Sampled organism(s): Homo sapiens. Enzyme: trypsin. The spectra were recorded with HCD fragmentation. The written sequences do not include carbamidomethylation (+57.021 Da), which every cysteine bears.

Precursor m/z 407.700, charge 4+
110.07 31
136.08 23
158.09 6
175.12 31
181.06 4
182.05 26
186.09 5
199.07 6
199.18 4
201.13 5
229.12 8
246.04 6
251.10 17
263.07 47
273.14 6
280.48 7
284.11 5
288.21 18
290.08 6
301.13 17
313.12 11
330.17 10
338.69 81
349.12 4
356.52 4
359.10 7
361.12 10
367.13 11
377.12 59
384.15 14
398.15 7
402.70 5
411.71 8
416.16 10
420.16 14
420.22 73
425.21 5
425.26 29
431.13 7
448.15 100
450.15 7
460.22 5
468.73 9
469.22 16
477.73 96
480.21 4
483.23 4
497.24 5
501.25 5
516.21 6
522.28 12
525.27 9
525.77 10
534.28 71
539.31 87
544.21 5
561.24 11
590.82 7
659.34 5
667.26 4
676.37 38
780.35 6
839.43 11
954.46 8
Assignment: DM[+15.9949]NALLDYHNHIR, secure
Elemental formula: C69H106N22O22S
Calculated monoisotopic mass: 1626.7573 Da
Intensity explained: 88%
Organism: Homo sapiens
Residues whose order the peaks leave open: D1-M2
Peak identities:
110.07 31 H immonium
136.08 23 Y immonium
158.09 6 y(1)-NH3
175.12 31 y(1)
181.06 4 n/a
182.05 26 n/a
186.09 5 int NA
199.07 6 b(2)-CH4SO
199.18 4 n/a
201.13 5 int LD-CO
229.12 8 int LD
246.04 6 n/a
251.10 17 n/a
263.07 47 b(2)
273.14 6 int YH-CO
280.48 7 y(6)+++
284.11 5 n/a
288.21 18 y(2)
290.08 6 n/a
301.13 17 int YH
313.12 11 b(3)-CH4SO
330.17 10 y(5)-NH3++
338.69 81 y(5)++
349.12 4 a(3)
356.52 4 y(8)+++
359.10 7 b(3)-H2O
361.12 10 n/a
367.13 11 n/a
377.12 59 b(3)
384.15 14 b(4)-CH4SO
398.15 7 n/a
402.70 5 n/a
411.71 8 y(6)-NH3++
416.16 10 int DYH
420.16 14 a(4)
420.22 73 y(6)++
425.21 5 n/a
425.26 29 y(3)
431.13 7 b(4)-NH3
448.15 100 b(4)
450.15 7 n/a
460.22 5 n/a
468.73 9 y(7)-H2O++
469.22 16 y(7)-NH3++
477.73 96 y(7)++
480.21 4 n/a
483.23 4 n/a
497.24 5 b(5)-CH4SO
501.25 5 n/a
516.21 6 n/a
522.28 12 y(4)-NH3
525.27 9 y(8)-H2O++
525.77 10 y(8)-NH3++
534.28 71 y(8)++
539.31 87 y(4)
544.21 5 b(5)-NH3
561.24 11 b(5)
590.82 7 y(9)++
659.34 5 y(5)-NH3
667.26 4 n/a
676.37 38 y(5)
780.35 6 n/a
839.43 11 y(6)
954.46 8 y(7)